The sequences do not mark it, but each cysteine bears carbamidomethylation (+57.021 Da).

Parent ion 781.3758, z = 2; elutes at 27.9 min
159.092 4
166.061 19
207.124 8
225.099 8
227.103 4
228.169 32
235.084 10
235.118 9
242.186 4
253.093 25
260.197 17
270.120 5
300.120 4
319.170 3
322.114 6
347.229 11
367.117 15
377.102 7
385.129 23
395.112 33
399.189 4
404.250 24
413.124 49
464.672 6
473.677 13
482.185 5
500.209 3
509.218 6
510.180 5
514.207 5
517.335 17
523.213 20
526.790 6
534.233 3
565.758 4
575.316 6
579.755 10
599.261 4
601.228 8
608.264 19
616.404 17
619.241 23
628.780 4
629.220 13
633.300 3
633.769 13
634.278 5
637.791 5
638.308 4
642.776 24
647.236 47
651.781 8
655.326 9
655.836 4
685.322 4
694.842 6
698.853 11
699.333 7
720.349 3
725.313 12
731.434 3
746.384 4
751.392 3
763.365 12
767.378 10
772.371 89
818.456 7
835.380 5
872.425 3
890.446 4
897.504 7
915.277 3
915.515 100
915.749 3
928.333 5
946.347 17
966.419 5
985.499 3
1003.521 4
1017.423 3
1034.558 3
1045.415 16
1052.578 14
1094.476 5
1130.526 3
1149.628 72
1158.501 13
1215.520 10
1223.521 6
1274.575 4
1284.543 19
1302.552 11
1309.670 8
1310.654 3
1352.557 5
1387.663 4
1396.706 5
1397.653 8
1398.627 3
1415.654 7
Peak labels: 166.061 -> b1 | 207.124 -> int. PH-CO | 225.099 -> a2 | 235.084 -> b2-H2O | 235.118 -> int. PH | 242.186 -> y2-H2O | 253.093 -> b2 | 260.197 -> y2 | 300.120 -> int. PSD | 347.229 -> y3 | 385.129 -> a3 | 395.112 -> b3-H2O | 399.189 -> int. PSDV | 404.250 -> y4 | 413.124 -> b3 | 464.672 -> b8-H2O²⁺ | 473.677 -> b8²⁺ | 482.185 -> a4 | 510.180 -> b4 | 514.207 -> b9-H2O²⁺ | 517.335 -> y5 | 523.213 -> b9²⁺ | 526.790 -> y10²⁺ | 534.233 -> int. PHPSD | 575.316 -> y11²⁺ | 579.755 -> b10²⁺ | 599.261 -> b11-H2O²⁺ | 608.264 -> b11²⁺ | 616.404 -> y6 | 619.241 -> a5 | 629.220 -> b5-H2O | 633.300 -> int. PHPSDV | 642.776 -> b12-H2O²⁺ | 647.236 -> b5 | 651.781 -> b12²⁺ | 655.326 -> y12²⁺ | 698.853 -> y13²⁺ | 731.434 -> y7 | 772.371 -> prec-H2O²⁺ | 818.456 -> y8 | 897.504 -> y9-H2O | 915.515 -> y9 | 928.333 -> b8-H2O | 946.347 -> b8 | 1017.423 -> a9 | 1034.558 -> y10-H2O | 1045.415 -> b9 | 1052.578 -> y10 | 1149.628 -> y11 | 1158.501 -> b10 | 1215.520 -> b11 | 1284.543 -> b12-H2O | 1302.552 -> b12
First choice: (+27.99)-HSCPHPSDVLGSLK
Confidence: 90%
Also possible: none
Modifications: formylation on the N-terminus
Formula: C66H104N20O22S
Theoretical neutral mass: 1560.7355 Da
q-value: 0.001

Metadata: The sample comes from Equus caballus. The sample: material: seminal plasma. The sample was digested using trypsin. Fragmentation by HCD; spectra measured on Q Exactive HF.